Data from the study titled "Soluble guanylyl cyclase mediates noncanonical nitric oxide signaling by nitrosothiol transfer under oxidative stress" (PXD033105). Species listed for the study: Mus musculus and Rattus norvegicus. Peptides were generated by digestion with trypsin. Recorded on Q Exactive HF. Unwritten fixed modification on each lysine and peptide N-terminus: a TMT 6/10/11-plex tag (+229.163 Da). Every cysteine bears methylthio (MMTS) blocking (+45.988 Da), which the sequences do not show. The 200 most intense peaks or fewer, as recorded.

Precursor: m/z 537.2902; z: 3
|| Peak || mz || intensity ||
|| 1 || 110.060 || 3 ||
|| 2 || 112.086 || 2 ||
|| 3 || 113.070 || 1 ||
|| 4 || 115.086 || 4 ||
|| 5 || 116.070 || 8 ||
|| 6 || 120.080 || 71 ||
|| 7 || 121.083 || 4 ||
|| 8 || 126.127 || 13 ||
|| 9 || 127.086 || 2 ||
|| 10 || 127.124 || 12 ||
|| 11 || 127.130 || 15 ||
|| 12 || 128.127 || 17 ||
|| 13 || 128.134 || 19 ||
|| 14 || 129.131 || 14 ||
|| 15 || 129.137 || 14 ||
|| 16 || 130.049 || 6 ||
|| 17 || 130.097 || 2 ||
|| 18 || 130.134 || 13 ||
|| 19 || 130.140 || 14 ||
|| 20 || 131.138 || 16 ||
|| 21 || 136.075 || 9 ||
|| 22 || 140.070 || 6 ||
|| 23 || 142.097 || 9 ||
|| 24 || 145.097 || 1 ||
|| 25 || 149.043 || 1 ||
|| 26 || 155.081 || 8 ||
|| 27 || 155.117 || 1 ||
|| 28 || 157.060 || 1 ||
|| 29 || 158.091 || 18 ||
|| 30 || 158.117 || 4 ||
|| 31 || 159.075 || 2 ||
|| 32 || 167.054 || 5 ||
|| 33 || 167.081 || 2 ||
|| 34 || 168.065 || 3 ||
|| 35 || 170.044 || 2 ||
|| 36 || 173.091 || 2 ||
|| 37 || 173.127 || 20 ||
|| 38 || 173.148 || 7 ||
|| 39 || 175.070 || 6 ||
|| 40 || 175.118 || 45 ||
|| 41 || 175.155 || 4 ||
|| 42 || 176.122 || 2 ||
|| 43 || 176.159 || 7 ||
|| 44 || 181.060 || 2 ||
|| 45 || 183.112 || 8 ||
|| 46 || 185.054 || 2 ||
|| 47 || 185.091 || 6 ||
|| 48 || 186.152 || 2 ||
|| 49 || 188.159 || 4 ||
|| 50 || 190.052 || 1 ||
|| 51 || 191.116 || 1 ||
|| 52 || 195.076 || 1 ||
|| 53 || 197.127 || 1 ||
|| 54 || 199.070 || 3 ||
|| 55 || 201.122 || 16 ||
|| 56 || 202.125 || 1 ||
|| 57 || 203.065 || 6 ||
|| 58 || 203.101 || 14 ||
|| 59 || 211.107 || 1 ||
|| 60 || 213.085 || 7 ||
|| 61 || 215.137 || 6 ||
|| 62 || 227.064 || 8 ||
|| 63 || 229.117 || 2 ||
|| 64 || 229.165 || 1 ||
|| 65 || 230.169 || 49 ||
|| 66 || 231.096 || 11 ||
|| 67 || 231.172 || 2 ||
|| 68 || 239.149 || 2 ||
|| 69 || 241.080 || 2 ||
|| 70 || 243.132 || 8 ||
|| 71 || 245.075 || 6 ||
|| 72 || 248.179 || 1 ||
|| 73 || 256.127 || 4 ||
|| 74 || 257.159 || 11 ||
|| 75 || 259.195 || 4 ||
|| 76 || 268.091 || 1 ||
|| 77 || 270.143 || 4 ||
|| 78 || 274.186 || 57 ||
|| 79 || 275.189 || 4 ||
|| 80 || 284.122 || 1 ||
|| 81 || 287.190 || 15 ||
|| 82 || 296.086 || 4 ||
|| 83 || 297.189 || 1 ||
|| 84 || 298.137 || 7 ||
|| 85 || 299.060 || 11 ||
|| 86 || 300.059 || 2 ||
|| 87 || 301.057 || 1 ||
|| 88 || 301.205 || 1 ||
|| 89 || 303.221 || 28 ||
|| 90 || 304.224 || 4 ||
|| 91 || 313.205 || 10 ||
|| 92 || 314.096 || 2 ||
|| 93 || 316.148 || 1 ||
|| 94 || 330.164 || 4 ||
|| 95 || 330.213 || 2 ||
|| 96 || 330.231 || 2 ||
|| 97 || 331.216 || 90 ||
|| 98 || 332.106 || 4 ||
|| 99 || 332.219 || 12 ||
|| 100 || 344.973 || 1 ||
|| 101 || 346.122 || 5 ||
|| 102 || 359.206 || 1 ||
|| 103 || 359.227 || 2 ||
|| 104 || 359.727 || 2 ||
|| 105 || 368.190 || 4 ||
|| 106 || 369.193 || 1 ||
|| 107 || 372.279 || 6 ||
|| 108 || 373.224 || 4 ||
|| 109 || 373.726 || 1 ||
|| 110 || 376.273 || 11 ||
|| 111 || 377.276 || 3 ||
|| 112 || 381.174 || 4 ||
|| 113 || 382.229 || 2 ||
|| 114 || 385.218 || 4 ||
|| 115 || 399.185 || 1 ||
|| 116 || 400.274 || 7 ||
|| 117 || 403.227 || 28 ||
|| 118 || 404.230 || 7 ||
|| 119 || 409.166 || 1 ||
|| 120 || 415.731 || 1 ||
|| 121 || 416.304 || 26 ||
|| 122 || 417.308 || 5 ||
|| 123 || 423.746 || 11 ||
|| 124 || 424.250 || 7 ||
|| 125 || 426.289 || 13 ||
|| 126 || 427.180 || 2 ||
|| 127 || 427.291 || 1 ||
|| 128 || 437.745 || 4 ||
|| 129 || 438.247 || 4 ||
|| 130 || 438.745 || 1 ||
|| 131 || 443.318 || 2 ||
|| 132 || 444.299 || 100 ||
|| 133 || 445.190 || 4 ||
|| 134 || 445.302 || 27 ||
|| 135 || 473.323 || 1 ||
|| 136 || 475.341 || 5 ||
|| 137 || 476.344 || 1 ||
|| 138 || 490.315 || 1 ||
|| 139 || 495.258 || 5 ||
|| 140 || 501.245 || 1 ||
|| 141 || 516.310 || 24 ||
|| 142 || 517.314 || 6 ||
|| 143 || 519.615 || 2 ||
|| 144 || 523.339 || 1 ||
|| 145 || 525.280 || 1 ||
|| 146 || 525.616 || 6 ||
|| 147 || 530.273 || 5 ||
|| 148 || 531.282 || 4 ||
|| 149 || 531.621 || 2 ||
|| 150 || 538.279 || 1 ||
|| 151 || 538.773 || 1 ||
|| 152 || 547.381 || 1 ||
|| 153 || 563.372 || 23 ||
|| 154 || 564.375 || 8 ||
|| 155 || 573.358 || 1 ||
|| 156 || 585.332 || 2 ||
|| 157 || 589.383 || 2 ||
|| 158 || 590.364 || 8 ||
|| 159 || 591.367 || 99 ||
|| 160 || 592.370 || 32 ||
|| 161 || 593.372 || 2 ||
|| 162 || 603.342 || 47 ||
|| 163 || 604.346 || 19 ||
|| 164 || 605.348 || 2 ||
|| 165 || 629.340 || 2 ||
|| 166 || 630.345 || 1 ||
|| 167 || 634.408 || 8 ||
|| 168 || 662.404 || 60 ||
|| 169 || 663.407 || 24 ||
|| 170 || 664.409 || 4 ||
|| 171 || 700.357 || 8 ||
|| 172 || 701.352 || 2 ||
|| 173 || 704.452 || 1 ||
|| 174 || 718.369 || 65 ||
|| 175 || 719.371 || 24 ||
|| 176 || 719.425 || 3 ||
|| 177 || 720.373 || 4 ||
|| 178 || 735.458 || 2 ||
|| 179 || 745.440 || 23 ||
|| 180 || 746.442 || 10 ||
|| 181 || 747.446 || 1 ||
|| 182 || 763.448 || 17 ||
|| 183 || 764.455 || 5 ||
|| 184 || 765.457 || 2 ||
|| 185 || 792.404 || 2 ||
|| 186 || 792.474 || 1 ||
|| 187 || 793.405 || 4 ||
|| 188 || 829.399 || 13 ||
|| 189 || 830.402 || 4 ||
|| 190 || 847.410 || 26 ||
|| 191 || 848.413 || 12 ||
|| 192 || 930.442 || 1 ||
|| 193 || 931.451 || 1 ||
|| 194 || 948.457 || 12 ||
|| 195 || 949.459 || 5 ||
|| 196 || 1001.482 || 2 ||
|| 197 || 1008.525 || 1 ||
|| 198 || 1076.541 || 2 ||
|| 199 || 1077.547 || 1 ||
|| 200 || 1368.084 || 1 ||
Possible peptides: {"TLFATEDSLEVR": 0.99}
Modified residues: only the fixed ones; Chemical formula: C68[13C]4H117N16[15N]O24; Precursor error: -4.6 ppm; Intensity explained: 82%; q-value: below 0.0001
Assigned peaks:
ion	m/z
imm R-NH3	112.086
imm F	120.080
imm F M+1	121.083
tag reporter	126.127
tag reporter	127.124
tag reporter	127.130
tag reporter	128.127
tag reporter	128.134
tag reporter	129.131
tag reporter	129.137
tag reporter	130.134
tag reporter	130.140
tag reporter	131.138
internal AT-CO	145.097
internal AT-H2O	155.081
y1-NH3	158.091
internal AT	173.091
internal SL-CO	173.127
internal DS-CO	175.070
y1	175.118
y1 M+1	176.122
internal SL-H2O	183.112
internal DS-H2O	185.054
internal SL	201.122
internal SL M+1	202.125
internal DS	203.065
internal TE-CO	203.101
internal EV-H2O	211.107
internal TE-H2O	213.085
internal LE-CO	215.137
internal ED-H2O	227.064
internal EV	229.117
intact tag	230.169
internal TE	231.096
intact tag M+1	231.172
internal LE	243.132
internal ED	245.075
y2-NH3	257.159
y2	274.186
y2 M+1	275.189
internal DSL-H2O	298.137
a1	303.221
a1 M+1	304.224
internal EDS-H2O	314.096
internal DSL	316.148
internal SLE	330.164
b1	331.216
internal EDS	332.106
b1 M+1	332.219
internal TED	346.122
y3-H2O	385.218
y3	403.227
y3 M+1	404.230
a2	416.304
a2 M+1	417.308
b2-H2O	426.289
b2-H2O M+1	427.291
b2	444.299
internal EDSL	445.190
b2 M+1	445.302
y9-H2O++	501.245
y4	516.310
y4 M+1	517.314
a3	563.372
a3 M+1	564.375
b3-H2O	573.358
y5-H2O	585.332
b3	591.367
b3 M+1	592.370
b3 M+2	593.372
y5	603.342
y5 M+1	604.346
y5 M+2	605.348
a4	634.408
b4	662.404
b4 M+1	663.407
b4 M+2	664.409
y6-H2O	700.357
y6	718.369
y6 M+1	719.371
y6 M+2	720.373
a5	735.458
b5-H2O	745.440
b5-H2O M+1	746.442
b5-H2O M+2	747.446
b5	763.448
b5 M+1	764.455
b5 M+2	765.457
y7-H2O	829.399
y7-H2O M+1	830.402
y7	847.410
y7 M+1	848.413
y8-H2O	930.442
y8-H2O M+1	931.451
y8	948.457
y8 M+1	949.459
y9-H2O	1001.482
b8-H2O	1076.541
b8-H2O M+1	1077.547